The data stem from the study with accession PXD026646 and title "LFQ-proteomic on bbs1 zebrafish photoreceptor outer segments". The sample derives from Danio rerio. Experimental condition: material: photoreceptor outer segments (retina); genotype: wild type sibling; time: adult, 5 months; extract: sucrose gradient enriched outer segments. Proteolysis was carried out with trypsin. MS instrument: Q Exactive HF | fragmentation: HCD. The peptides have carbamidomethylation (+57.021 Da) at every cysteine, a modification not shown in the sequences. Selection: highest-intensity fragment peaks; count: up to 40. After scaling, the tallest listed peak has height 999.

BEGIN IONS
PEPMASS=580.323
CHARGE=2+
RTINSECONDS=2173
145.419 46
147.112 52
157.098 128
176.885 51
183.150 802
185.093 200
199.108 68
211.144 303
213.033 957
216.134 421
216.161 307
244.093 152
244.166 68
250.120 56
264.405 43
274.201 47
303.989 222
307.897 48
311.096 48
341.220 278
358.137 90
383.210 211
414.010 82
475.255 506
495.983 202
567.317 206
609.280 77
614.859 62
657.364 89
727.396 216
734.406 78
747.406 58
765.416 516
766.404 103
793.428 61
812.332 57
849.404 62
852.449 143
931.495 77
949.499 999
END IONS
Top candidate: PIPSPTPEPPK 99%
Calculated mass: 1158.6285 Da | Matched intensity: 56% | Bonds covered: 7 of 10 | Source protein: Si:dkeyp-77h1.4 (si:dkeyp-77h1.4, A0ACD6B6G4) | Residues: 567-577 | Species: Danio rerio
Explained peaks: 147.112 [y1]; 244.166 [y2]; 341.220 [y3]; 567.317 [y5]; 765.416 [y7]; 383.210 [y7^2]; 852.449 [y8]; 949.499 [y9]; 475.255 [y9^2]; 211.144 [b2]; 747.406 [y7-18]; 931.495 [y9-18]; 183.150 [a2]; 157.098 [int(PS-28)]; 185.093 [int(PS)]; 199.108 [int(PT)]